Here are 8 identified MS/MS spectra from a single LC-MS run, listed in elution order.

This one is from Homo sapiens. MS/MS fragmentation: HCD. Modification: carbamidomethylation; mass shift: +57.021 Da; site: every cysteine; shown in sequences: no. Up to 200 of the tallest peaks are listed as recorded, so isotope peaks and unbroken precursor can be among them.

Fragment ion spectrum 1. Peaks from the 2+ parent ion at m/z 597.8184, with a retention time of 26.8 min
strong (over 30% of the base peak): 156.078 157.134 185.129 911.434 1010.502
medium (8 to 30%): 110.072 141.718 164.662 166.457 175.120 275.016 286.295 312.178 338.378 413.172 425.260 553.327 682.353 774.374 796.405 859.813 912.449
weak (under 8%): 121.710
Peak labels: 110.072 imm H; 156.078 y1; 157.134 a2; 185.129 b2; 312.178 y2; 425.260 y3; 553.327 y4; 682.353 y5; 796.405 y6; 911.434 y7; 1010.502 y8
Proposed sequence: ALVDNEQLRH
Confidence: very strong
Runners-up: none found
PTMs: none
Elemental formula: C50H83N17O17
Monoisotopic mass: 1193.6153 Da
Precursor error: +5.8 ppm
Organism: Homo sapiens

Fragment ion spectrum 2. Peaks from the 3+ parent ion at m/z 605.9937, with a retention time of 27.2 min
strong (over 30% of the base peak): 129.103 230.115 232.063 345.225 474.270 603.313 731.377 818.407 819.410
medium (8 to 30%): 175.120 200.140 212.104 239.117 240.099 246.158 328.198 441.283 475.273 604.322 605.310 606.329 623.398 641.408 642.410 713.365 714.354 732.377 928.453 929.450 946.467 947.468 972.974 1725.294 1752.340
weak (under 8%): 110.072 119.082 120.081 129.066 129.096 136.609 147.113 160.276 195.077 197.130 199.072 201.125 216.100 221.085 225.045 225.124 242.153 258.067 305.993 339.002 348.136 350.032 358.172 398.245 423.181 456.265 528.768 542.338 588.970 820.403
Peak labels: 175.120 y1; 200.140 b2; 201.125 internal TV; 212.104 internal TQ-H2O; 216.100 internal QS; 230.115 internal TQ; 242.153 internal QL; 246.158 y2; 328.198 b3; 345.225 y3; 358.172 internal TQQ; 441.283 b4; 456.265 y4-H2O; 474.270 y4; 475.273 y4 isotope; 528.768 y9-H2O++; 542.338 b5; 603.313 y5; 604.322 y5 isotope; 623.398 b6-H2O; 641.408 b6; 642.410 b6 isotope; 713.365 y6-H2O; 714.354 y6-NH3; 731.377 y6; 732.377 y6 isotope; 818.407 y7; 819.410 y7 isotope; 928.453 y8-H2O; 929.450 y8-NH3; 946.467 y8; 947.468 y8 isotope
Proposed sequence: AKQLTVTQQSQEEVAR
Confidence: very strong
Runners-up: none found
PTMs: none
Elemental formula: C75H130N24O28
Monoisotopic mass: 1814.9486 Da
Precursor error: +5.8 ppm
Organism: Homo sapiens

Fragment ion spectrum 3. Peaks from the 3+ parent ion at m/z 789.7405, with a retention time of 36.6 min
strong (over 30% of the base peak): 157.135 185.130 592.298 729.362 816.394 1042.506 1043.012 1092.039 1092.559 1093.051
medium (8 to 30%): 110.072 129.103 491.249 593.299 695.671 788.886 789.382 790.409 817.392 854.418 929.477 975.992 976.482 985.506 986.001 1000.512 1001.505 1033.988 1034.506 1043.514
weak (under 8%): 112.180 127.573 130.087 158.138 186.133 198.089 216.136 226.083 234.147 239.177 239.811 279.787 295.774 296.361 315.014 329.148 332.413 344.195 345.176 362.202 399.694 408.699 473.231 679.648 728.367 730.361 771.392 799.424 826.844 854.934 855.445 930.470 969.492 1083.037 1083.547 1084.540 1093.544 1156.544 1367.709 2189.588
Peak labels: 110.072 imm H; 129.103 y1-H2O; 130.087 y1-NH3; 216.136 y2-H2O; 234.147 y2; 329.148 internal AQE; 344.195 y3-H2O; 345.176 y3-NH3; 362.202 y3; 399.694 y7-H2O++; 408.699 y7++; 491.249 y4; 592.298 y5; 593.299 y5 isotope; 729.362 y6; 730.361 y6 isotope; 816.394 y7; 817.392 y7 isotope; 929.477 y8; 1000.512 y9
Proposed sequence: LEAKAGELARAQEALSHTEQSK
Confidence: strong
Runners-up: none found
PTMs: none
Elemental formula: C99H167N31O36
Monoisotopic mass: 2366.2190 Da
Precursor error: -8.2 ppm
Organism: Homo sapiens

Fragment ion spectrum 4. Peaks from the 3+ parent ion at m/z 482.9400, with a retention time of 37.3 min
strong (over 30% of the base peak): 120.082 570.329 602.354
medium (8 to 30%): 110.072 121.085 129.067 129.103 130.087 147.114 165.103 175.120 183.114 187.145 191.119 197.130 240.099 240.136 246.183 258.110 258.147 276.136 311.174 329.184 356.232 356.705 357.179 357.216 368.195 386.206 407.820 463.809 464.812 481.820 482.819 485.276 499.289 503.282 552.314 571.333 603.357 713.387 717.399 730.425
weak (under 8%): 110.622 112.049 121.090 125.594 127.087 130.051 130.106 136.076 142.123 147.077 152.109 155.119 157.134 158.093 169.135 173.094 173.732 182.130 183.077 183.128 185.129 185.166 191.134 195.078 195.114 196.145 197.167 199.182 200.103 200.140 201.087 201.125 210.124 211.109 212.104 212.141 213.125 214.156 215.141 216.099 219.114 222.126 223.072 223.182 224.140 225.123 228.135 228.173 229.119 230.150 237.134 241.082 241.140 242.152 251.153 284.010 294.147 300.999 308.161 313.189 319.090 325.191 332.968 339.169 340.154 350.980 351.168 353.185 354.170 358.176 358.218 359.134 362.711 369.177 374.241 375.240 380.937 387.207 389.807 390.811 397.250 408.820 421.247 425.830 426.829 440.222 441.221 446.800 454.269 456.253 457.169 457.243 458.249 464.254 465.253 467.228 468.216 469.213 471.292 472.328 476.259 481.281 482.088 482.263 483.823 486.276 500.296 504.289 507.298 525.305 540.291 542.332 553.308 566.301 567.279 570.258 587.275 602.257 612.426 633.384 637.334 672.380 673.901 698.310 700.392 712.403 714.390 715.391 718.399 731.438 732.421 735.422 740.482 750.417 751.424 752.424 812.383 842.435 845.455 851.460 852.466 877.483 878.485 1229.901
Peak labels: 120.082 imm F; 121.085 imm F isotope; 129.103 y1-H2O; 130.087 y1-NH3; 130.106 y1-H2O isotope; 147.114 y1; 157.134 internal LA-CO; 185.129 internal LA; 191.119 internal AF-CO; 200.140 internal QV-CO; 201.125 internal VE-CO; 211.109 internal VE-H2O; 214.156 internal QL-CO; 219.114 internal AF; 228.135 internal QV; 228.173 y2-H2O; 229.119 internal VE; 230.150 a2; 240.099 internal EQ-H2O; 240.136 b2-H2O; 241.140 b2-H2O isotope; 242.152 internal QL; 246.183 y2; 258.110 internal EQ; 258.147 b2; 276.136 internal FQ; 313.189 internal QLA; 339.169 internal QVE-H2O; 356.232 y3-H2O; 356.705 y6-H2O++; 357.179 internal QVE; 357.216 y3-NH3; 358.218 y3-NH3 isotope; 368.195 b3-H2O; 369.177 b3-NH3; 374.241 y3; 386.206 b3; 387.207 b3 isotope; 464.254 b8-NH3++; 471.292 a4; 481.281 b4-H2O; 485.276 y4-H2O; 486.276 y4-H2O isotope; 499.289 b4; 500.296 b4 isotope; 503.282 y4; 504.289 y4 isotope; 542.332 a5; 552.314 b5-H2O; 570.329 b5; 571.333 b5 isotope; 602.354 y5; 603.357 y5 isotope; 712.403 y6-H2O; 713.387 y6-NH3; 714.390 y6-NH3 isotope; 715.391 y6-NH3 2nd isotope; 717.399 b6; 718.399 b6 isotope; 845.455 b7; 877.483 y7; 878.485 y7 isotope
Proposed sequence: KEQLAFQVEQVK
Confidence: very strong
Runners-up: none found
PTMs: none
Elemental formula: C65H107N17O20
Monoisotopic mass: 1445.7878 Da
Precursor error: +7.1 ppm
Organism: Homo sapiens

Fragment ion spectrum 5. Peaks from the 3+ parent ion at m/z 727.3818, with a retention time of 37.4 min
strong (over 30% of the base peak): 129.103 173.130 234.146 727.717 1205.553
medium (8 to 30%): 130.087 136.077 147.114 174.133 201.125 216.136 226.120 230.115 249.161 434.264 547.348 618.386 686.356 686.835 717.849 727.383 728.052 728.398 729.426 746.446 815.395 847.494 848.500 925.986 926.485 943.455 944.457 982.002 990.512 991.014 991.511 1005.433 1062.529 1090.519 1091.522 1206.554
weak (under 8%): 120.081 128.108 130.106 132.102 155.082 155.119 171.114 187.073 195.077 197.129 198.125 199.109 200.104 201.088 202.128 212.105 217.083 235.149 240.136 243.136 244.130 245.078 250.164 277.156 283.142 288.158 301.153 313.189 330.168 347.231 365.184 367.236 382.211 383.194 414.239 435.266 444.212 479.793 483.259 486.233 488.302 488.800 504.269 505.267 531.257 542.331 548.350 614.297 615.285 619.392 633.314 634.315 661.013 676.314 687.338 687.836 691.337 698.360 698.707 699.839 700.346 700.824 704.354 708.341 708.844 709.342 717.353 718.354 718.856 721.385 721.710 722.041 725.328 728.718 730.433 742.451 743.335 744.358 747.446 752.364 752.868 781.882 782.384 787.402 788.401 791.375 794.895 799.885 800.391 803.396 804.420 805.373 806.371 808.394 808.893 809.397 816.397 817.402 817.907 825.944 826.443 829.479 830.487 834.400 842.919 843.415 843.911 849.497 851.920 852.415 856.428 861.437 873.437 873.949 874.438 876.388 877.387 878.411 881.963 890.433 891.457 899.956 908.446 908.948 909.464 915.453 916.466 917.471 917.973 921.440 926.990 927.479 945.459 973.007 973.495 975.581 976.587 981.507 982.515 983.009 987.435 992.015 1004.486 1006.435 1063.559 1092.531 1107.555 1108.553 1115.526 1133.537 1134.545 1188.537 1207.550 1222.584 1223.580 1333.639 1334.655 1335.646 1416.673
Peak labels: 120.081 imm F; 129.103 y1-H2O; 130.087 y1-NH3; 130.106 y1-H2O isotope; 147.114 y1; 173.130 a2; 174.133 a2 isotope; 200.104 internal QA; 201.088 internal EA; 201.125 b2; 202.128 b2 isotope; 212.105 internal TQ-H2O; 216.136 y2-H2O; 230.115 internal TQ; 234.146 y2; 235.149 y2 isotope; 243.136 internal LE; 244.130 internal DK; 283.142 internal TQA-H2O; 288.158 internal SIS; 301.153 internal TQA; 313.189 internal QAI; 330.168 b3; 347.231 y3; 383.194 b4-H2O; 414.239 internal TQAI; 434.264 y4; 435.266 y4 isotope; 486.233 internal EAER; 488.302 y9++; 488.800 y9++ isotope; 547.348 y5; 548.350 y5 isotope; 618.386 y6; 619.392 y6 isotope; 686.356 b6; 708.844 b12-H2O++; 709.342 b12-NH3++; 717.849 b12++; 718.354 b12++ isotope; 718.856 b12++ 2nd isotope; 721.385 parent-H2O+++; 721.710 parent-NH3+++; 722.041 parent-NH3+++ isotope; 727.383 parent+++; 727.717 parent+++ isotope; 728.052 parent+++ 2nd isotope; 746.446 y7; 747.446 y7 isotope; 781.882 b13++; 782.384 b13++ isotope; 787.402 a7; 788.401 a7 isotope; 808.394 b14-H2O++; 808.893 b14-H2O++ isotope; 809.397 b14-H2O++ 2nd isotope; 815.395 b7; 816.397 b7 isotope; 817.402 b14++; 817.907 b14++ isotope; 825.944 y14++; 826.443 y14++ isotope; 829.479 y8-H2O; 830.487 y8-H2O isotope; 847.494 y8; 848.500 y8 isotope; 849.497 y8 2nd isotope; 881.963 y15-NH3++; 908.446 b16-H2O++; 908.948 b16-H2O++ isotope; 915.453 a8; 925.986 y16++; 926.485 y16++ isotope; 926.990 y16++ 2nd isotope; 943.455 b8; 944.457 b8 isotope; 945.459 b8 2nd isotope; 975.581 y9; 976.587 y9 isotope; 981.507 y17-H2O++; 982.002 y17-NH3++; 990.512 y17++; 991.014 y17++ isotope; 991.511 y17++ 2nd isotope; 992.015 y17++ 3rd isotope; 1062.529 a9; 1090.519 b9; 1091.522 b9 isotope; 1092.531 b9 2nd isotope; 1205.553 b10; 1206.554 b10 isotope; 1207.550 b10 2nd isotope; 1333.639 b11; 1416.673 b12-H2O
Proposed sequence: SLEAEREQFDKTQAISISK
Confidence: very strong
Runners-up: none found
PTMs: none
Elemental formula: C93H154N26O34
Monoisotopic mass: 2179.1121 Da
Precursor error: +5.3 ppm
Organism: Homo sapiens

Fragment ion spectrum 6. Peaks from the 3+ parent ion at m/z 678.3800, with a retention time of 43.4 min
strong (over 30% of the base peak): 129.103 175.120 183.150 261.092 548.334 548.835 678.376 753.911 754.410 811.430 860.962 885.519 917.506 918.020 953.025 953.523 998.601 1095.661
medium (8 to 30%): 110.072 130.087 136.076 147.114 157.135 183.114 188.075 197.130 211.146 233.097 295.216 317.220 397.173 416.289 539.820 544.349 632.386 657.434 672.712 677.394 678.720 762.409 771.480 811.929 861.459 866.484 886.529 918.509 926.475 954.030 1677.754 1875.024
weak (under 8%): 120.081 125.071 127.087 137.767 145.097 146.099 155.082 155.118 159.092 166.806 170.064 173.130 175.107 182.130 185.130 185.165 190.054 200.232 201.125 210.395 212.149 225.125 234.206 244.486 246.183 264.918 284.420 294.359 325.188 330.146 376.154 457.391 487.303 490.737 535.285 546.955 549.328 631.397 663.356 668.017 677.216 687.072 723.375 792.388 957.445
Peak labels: 110.072 imm H; 175.120 y1; 182.130 b2-H2O; 183.114 b2-NH3; 295.216 b3-H2O; 487.303 y4; 672.712 parent-NH3+++; 753.911 y12++; 754.410 y12++ isotope; 811.430 y13++; 811.929 y13++ isotope; 860.962 y14++; 861.459 y14++ isotope; 866.484 y7; 917.506 y15++; 953.025 y16++; 953.523 y16++ isotope; 954.030 y16++ 2nd isotope
Proposed sequence: KALVDNEQLRHELAQLR
Confidence: very strong
Runners-up: none found
PTMs: none
Elemental formula: C87H149N29O27
Monoisotopic mass: 2032.1178 Da
Precursor error: +0.2 ppm
Organism: Homo sapiens
Probable co-eluting peptide: MEPLNNLQVAVK [z=2] - 147.114 y1; 246.183 y2; 261.092 b2; 317.220 y3; 416.289 y4; 544.349 y5; 657.434 y6; 771.480 y7; 885.519 y8; 998.601 y9; 1095.661 y10

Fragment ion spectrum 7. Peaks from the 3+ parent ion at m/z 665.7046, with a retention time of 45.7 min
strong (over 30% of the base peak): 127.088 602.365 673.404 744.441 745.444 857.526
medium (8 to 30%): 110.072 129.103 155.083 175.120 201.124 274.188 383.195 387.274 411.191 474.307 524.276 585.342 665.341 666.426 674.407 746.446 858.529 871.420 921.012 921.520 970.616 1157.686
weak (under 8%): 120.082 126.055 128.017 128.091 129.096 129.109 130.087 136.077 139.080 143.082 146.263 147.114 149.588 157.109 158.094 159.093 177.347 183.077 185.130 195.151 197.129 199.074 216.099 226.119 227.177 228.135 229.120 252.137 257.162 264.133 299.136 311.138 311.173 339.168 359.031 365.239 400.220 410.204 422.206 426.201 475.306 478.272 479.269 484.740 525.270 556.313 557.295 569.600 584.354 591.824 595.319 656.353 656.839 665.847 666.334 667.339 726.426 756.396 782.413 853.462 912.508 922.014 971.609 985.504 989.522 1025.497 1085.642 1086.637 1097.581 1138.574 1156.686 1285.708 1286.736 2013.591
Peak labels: 143.082 a2; 157.109 y1-H2O; 158.094 y1-NH3; 175.120 y1; 185.130 internal LA; 201.124 internal SL; 216.099 internal QS; 227.177 internal LL; 229.120 internal DL; 252.137 b3-H2O; 257.162 y2-NH3; 274.188 y2; 387.274 y3; 400.220 internal AQSL; 474.307 y4; 475.306 y4 isotope; 584.354 y5-H2O; 585.342 y5-NH3; 602.365 y5; 673.404 y6; 674.407 y6 isotope; 726.426 y7-H2O; 744.441 y7; 745.444 y7 isotope; 746.446 y7 2nd isotope; 857.526 y8; 858.529 y8 isotope; 970.616 y9; 1085.642 y10; 1086.637 y10 isotope; 1156.686 y11; 1285.708 y12
Proposed sequence: (ac)-GAVRQREADLLAAQSLVR
Confidence: strong
Runners-up: none found
PTMs: acetylation on the N-terminus
Elemental formula: C84H147N29O27
Monoisotopic mass: 1994.1021 Da
Precursor error: -5.1 ppm
Organism: Homo sapiens

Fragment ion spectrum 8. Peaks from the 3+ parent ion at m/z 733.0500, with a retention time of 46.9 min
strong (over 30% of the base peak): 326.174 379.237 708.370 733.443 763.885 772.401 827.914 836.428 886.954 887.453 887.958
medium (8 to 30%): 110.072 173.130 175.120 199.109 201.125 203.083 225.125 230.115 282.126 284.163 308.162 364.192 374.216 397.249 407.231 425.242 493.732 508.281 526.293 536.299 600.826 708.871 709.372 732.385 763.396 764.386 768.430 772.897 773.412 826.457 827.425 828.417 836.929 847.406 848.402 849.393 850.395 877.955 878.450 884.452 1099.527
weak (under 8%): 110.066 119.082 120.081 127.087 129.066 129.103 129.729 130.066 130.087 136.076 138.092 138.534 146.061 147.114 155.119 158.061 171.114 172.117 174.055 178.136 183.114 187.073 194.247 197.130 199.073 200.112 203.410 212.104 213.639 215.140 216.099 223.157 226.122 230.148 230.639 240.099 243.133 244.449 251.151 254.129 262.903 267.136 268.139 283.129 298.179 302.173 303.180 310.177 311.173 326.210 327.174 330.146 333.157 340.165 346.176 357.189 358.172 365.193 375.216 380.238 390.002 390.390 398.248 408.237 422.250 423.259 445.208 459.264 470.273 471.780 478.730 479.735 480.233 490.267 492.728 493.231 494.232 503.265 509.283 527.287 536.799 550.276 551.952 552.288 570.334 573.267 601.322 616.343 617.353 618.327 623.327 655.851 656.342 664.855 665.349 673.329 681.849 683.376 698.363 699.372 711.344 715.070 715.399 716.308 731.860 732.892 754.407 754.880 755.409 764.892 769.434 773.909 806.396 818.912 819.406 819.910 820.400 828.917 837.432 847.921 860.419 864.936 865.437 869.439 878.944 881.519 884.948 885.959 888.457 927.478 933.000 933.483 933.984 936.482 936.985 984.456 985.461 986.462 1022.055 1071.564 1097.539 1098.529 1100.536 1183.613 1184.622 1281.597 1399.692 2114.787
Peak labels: 197.130 a2; 225.125 b2; 243.133 y2-NH3; 298.179 a3; 308.162 b3-H2O; 326.174 b3; 327.174 b3 isotope; 358.172 internal TQQ; 407.231 b4-H2O; 408.237 b4-H2O isotope; 422.250 y7++; 425.242 b4; 471.780 y8++; 508.281 b5-H2O; 509.283 b5-H2O isotope; 526.293 b5; 536.299 y9++; 536.799 y9++ isotope; 600.826 y10++; 655.851 y11-H2O++; 656.342 y11-NH3++; 664.855 y11++; 699.372 y12-H2O++; 708.370 y12++; 708.871 y12++ isotope; 709.372 y12++ 2nd isotope; 763.396 y13-H2O++; 763.885 y13-NH3++; 764.386 y13-NH3++ isotope; 764.892 y13-NH3++ 2nd isotope; 772.401 y13++; 772.897 y13++ isotope; 826.457 y7-NH3; 827.425 y14-H2O++; 827.914 y14-NH3++; 828.417 y14-NH3++ isotope; 828.917 y14-NH3++ 2nd isotope; 836.428 y14++; 836.929 y14++ isotope; 837.432 y14++ 2nd isotope; 869.439 b8; 877.955 y15-H2O++; 878.450 y15-NH3++; 878.944 y15-NH3++ isotope; 886.954 y15++; 887.453 y15++ isotope; 887.958 y15++ 2nd isotope; 888.457 y15++ 3rd isotope; 927.478 y16-H2O++; 936.482 y16++; 936.985 y16++ isotope; 1183.613 y10-NH3; 1184.622 y10-NH3 isotope
Proposed sequence: (pyro)-QLTVTQQSQEEVARVKEQL
Confidence: strong
Runners-up: none found
PTMs: cyclisation to pyroglutamate on the N-terminus
Elemental formula: C93H157N27O34
Monoisotopic mass: 2196.1386 Da
Precursor error: -4.8 ppm
Organism: Homo sapiens